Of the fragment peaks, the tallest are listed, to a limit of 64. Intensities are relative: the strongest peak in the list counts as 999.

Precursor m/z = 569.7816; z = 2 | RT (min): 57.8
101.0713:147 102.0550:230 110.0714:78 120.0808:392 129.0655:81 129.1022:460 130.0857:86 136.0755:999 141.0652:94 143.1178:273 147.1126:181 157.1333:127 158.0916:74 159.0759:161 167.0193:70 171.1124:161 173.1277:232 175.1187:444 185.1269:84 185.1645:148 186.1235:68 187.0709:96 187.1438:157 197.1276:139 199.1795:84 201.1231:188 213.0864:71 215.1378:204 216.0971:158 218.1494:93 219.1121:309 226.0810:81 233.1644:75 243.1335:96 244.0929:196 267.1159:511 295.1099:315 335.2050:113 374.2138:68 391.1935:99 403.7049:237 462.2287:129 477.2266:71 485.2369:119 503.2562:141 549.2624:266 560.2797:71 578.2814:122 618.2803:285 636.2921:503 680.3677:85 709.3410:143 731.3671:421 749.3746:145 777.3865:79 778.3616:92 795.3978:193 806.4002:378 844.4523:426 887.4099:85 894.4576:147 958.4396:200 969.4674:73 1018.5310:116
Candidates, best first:
1. YMIIDEAQR (0.99)
Modifications: none; Error: -0.2 ppm; Bond coverage: 6 of 8; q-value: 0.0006
Peak identities:
- 175.1187: y1
- 374.2138: y3
- 503.2562: y4
- 618.2803: y5
- 731.3671: y6
- 844.4523: y7
- 295.1099: b2
- 158.0916: y1-NH3
- 267.1159: a2
- 101.0713: Q immonium
- 102.0550: E immonium
- 136.0755: Y immonium

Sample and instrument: The sample was taken from Marchantia polymorpha. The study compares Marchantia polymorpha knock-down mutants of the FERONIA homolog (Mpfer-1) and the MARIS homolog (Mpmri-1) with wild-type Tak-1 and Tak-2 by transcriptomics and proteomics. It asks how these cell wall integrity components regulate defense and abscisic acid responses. Sample conditions: run type: fraction series; material: thallus with rhizoids; pooled conditions: Tak-1, Tak-2, Mpfer-1, Mpmri-1; extract: strong cation exchange fractionation; fraction: SCX fraction 7. Proteins were proteolysed with trypsin. Spectra were recorded on Q Exactive Plus using HCD fragmentation.